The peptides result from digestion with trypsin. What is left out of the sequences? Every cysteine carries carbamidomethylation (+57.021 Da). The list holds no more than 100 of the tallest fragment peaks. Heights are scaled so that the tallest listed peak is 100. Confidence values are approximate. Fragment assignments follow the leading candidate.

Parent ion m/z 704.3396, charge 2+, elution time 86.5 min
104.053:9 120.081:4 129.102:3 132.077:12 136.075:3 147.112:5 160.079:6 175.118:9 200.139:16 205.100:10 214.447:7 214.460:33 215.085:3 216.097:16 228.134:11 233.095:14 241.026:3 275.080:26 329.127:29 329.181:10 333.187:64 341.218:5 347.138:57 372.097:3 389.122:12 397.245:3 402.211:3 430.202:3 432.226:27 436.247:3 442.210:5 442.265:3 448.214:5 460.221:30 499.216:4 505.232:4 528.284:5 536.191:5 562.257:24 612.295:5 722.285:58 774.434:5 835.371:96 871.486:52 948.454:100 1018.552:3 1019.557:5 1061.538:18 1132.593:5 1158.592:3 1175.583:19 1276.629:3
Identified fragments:
175.118 → y1 +R
333.187 → y3 +GT
448.214 → y4 +S[+27.9949]
505.232 → y5 +G
562.257 → y6 +G
722.285 → y7 +C
835.371 → y8 +L
948.454 → y9 +I
1061.538 → y10 +I
1175.583 → y11 +N
1276.629 → y12 +T
233.095 → b2 +MT
347.138 → b3 +N
460.221 → b4 +I
430.202 → y4-H2O
215.085 → b2-H2O
329.127 → b3-H2O
442.210 → b4-H2O
205.100 → a2
432.226 → a4
200.139 → internal NI-CO
216.097 → internal TN
228.134 → internal NI
275.080 → internal CGG
329.181 → internal TNI
341.218 → internal NII
442.265 → internal TNII
104.053 → imm(M)
Candidate: MTNIILCGGS[+27.9949]GTR (more likely than not, 70%); or MTNIILCGGSGT[+27.9949]R (less likely, 20%)
Observed mass: 1406.665 Da